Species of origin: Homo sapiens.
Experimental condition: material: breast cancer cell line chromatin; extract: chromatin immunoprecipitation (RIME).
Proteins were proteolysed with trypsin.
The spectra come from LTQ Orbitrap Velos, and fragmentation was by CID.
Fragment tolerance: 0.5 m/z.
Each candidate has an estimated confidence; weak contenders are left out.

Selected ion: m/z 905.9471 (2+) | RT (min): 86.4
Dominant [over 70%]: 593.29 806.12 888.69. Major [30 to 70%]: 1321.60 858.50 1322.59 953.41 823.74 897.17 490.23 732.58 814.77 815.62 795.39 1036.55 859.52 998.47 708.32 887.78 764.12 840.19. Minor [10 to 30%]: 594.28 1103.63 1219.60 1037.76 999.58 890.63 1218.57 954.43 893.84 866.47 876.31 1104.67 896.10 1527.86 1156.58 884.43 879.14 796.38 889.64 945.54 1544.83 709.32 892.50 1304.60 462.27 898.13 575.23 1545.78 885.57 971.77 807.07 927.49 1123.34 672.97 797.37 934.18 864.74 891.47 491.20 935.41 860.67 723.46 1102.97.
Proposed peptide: (pyro)-QAPPLPTGLSASDPGTATF, probability 90%
Chemical formula: C81H123N19O28
Theoretical neutral mass: 1809.8785 Da
Explained intensity: 45%
Bond coverage: 7 of 18
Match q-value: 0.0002
Peak identities:
y6	593.29
y14	1321.60
b9	858.50
y14 isotope	1322.59
y10	953.41
p-H2O²⁺	897.17
b5	490.23
y8	795.39
b9 isotope	859.52
y7	708.32
y6 isotope	594.28
b12	1103.63
b13	1218.57
y10 isotope	954.43
y9	866.47
b12 isotope	1104.67
y8 isotope	796.38
b10	945.54
b17	1544.83
y7 isotope	709.32
a5	462.27
y6-H2O	575.23
b17 isotope	1545.78
b10-H2O	927.49
b5 isotope	491.20